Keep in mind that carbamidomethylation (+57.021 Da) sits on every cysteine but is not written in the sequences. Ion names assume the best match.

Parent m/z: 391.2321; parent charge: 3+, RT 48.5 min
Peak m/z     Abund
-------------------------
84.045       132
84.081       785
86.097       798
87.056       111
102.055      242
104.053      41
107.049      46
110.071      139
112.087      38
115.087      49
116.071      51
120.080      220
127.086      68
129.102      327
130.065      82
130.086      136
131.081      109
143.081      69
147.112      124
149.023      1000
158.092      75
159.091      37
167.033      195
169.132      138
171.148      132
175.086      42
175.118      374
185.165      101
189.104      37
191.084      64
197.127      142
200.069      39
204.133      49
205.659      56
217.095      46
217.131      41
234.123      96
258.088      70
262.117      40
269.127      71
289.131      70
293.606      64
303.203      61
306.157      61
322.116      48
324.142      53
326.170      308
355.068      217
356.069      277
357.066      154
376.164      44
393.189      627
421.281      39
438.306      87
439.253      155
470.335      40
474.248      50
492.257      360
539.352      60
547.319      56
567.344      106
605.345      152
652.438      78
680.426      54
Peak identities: {"175.118": "y1 +R", "306.157": "y2 +M", "393.189": "y3 +S", "492.257": "y4 +V", "605.345": "y5 +L", "438.306": "b4", "567.344": "b5 +E", "680.426": "b6 +L", "158.092": "y1-17", "289.131": "y2-17", "376.164": "y3-17", "474.248": "y4-18", "421.281": "b4-17", "539.352": "a5", "652.438": "a6", "326.170": "internal PVE", "439.253": "internal LPVE", "84.045": "imm(E-18)", "84.081": "imm(K-17)", "86.097": "imm(L/I)", "102.055": "imm(E)", "104.053": "imm(M)", "112.087": "imm(R-17)"}
Rank 1: KLPVELVSMR
Confidence: 99%
Modifications: none | Protein match: Putative Phosphatidylinositol alpha-mannosyltransferase (NITMOv2_3525, A0A0K2GH39) | Organism: Nitrospira moscoviensis | Precursor neutral mass: 1170.674 Da | Residues whose order the peaks leave open: K1-V4

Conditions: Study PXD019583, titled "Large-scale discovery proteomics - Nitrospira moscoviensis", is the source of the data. Material from Nitrospira moscoviensis was analysed. Digest: trypsin. Recorded on Q Exactive.